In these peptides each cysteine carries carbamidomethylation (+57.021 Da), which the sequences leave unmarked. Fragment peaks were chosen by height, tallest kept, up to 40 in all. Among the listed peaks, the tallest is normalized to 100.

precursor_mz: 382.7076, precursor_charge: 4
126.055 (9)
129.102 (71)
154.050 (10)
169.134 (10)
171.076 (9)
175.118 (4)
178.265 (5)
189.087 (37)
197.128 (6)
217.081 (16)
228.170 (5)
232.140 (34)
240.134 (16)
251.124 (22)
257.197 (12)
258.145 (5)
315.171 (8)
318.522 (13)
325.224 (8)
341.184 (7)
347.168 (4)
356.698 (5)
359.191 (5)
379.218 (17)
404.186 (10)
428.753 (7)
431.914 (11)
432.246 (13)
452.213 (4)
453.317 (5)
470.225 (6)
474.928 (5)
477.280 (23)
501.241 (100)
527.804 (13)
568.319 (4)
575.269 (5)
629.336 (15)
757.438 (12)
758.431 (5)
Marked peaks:
ion	m/z
y1 +R	175.118
y2 +G	232.140
y3 +D	347.168
y4 +G	404.186
y5 +P	501.241
y5++	251.124
y6 +K	629.336
y6++	315.171
y7 +K	757.438
y7++	379.218
y8++ +V	428.753
y9++ +P	477.280
y9+++	318.522
y10++ +T	527.804
b2 +SE	217.081
b5 +EKT	575.269
a2	189.087
int PV-CO	169.134
int PV	197.128
int VK	228.170
int EK-H2O	240.134
int KK	257.197
int EK	258.145
int PVK	325.224
int EKT-H2O	341.184
int EKT	359.191
int PVKK	453.317
Suggested sequence: SEEKTPVKKPGDGR 99%
Mods: none; Matched intensity: 73%; Cleavages seen: 11 of 13; From protein: Double-stranded RNA-binding protein Staufen homolog 1 (Stau1, Q9Z108); Precursor neutral mass: 1526.801 Da

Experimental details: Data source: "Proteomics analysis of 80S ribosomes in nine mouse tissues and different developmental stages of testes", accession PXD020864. The sample comes from Mus musculus. Recorded for this sample: material: kidney; time: adult; extract: 80S ribosome (monosome) proteins. Enzyme used for proteolysis: trypsin. Peptides were fragmented with HCD and the spectra were recorded on Orbitrap Fusion Lumos.